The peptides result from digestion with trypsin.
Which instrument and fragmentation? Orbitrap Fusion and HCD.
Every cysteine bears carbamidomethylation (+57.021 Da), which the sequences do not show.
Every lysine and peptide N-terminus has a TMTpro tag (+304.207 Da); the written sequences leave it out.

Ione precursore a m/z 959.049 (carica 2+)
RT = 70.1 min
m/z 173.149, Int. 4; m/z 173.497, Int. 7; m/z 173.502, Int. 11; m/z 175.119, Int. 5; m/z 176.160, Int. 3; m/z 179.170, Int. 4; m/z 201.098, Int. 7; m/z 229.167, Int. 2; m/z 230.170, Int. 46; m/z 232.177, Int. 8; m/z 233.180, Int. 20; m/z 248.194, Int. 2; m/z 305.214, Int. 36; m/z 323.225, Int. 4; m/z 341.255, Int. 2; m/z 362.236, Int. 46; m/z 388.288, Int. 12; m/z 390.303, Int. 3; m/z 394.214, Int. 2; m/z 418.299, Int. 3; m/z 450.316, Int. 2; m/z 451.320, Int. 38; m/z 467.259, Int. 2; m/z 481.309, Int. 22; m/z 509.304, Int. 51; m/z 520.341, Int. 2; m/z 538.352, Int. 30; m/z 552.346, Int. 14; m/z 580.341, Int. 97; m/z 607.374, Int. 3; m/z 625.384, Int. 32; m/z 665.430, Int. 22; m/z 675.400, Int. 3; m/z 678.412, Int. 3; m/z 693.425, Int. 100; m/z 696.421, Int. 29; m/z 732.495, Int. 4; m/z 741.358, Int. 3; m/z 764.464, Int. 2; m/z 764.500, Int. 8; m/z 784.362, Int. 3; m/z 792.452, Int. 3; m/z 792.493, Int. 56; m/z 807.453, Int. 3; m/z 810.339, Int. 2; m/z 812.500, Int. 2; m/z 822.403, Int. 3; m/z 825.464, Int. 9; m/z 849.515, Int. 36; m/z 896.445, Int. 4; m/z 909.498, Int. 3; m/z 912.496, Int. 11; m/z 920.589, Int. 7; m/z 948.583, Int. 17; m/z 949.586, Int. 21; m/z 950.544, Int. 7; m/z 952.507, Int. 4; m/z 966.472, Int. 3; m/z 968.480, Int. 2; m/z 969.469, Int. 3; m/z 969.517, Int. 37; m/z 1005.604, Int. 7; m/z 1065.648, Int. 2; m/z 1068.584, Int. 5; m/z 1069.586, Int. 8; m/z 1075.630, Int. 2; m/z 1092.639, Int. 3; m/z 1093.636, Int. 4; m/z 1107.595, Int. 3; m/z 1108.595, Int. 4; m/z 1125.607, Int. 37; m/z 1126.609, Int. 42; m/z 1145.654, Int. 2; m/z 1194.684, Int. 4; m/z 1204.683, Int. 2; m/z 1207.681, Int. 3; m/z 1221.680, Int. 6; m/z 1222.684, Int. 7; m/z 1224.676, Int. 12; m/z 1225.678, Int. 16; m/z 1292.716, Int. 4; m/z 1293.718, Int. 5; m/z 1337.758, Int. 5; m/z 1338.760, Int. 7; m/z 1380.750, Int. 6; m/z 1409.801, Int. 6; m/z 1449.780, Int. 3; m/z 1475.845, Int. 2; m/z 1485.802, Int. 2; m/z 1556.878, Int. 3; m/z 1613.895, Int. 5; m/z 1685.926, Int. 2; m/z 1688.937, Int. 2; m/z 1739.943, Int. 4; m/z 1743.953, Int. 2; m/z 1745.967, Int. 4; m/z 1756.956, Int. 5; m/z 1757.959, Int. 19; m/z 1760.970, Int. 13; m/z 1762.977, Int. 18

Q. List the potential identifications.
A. GFALVGVGSEASSK (99%)

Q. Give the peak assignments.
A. 305.214 (intact tag), 362.236 (b1), 451.320 (y1), 481.309 (a2), 509.304 (b2), 520.341 (y2-H2O), 538.352 (y2), 552.346 (a3), 580.341 (b3), 607.374 (y3-H2O), 625.384 (y3), 665.430 (a4), 678.412 (y4-H2O), 693.425 (b4), 696.421 (y4), 764.500 (a5), 792.493 (b5), 807.453 (y5-H2O), 825.464 (y5), 849.515 (b6), 912.496 (y6), 920.589 (a7), 948.583 (b7), 950.544 (p-NH3++), 969.517 (y7), 1005.604 (b8), 1068.584 (y8), 1092.639 (b9), 1093.636 (b9 13C), 1107.595 (y9-H2O), 1108.595 (y9-H2O 13C), 1125.607 (y9), 1126.609 (y9 13C), 1221.680 (b10), 1222.684 (b10 13C), 1224.676 (y10), 1225.678 (y10 13C), 1292.716 (b11), 1293.718 (b11 13C), 1337.758 (y11), 1338.760 (y11 13C)

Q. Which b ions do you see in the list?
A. b1, b2, b3, b4, b5, b6, b7, b8, b9, b10 and b11.

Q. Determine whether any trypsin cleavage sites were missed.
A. Count: 0.

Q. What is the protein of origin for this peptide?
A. Cleavage and polyadenylation specificity factor subunit 6 (Cpsf6, A6IGS9), residues 125 to 138.